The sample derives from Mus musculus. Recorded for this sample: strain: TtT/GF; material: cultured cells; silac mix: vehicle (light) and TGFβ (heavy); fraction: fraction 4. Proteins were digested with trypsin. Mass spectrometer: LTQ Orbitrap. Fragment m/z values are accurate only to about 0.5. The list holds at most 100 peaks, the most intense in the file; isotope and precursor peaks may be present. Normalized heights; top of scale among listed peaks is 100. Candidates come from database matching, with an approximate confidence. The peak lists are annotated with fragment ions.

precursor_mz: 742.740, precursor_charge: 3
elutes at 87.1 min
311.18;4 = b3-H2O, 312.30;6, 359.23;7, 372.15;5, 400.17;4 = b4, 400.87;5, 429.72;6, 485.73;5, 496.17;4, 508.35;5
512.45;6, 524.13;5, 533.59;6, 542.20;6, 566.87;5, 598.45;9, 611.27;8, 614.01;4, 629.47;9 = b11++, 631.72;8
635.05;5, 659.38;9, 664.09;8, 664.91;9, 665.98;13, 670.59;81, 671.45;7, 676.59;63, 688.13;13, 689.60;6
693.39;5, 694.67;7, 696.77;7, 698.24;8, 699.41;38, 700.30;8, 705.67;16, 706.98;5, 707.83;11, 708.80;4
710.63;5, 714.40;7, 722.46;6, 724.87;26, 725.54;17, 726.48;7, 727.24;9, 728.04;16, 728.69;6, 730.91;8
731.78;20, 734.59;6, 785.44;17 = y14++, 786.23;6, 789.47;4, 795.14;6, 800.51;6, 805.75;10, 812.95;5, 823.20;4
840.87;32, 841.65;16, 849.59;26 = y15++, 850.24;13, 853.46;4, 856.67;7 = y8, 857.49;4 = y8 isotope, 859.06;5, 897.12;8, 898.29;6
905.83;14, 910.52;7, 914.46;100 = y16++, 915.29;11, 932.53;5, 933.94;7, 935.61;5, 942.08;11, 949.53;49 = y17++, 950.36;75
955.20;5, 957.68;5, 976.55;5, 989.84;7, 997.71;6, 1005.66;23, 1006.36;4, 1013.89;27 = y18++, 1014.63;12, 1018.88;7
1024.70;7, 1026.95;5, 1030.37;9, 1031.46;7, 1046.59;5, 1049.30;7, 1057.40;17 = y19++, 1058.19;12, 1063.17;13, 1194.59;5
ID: ISQAEEDDQQLLGHLLLVAK(+6.02)
Posterior probability: 99%
Modified residues: a heavy SILAC label on K20; Monoisotopic mass: 2225.1999 Da; Explained intensity: 22%; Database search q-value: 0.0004; Organism: Mus musculus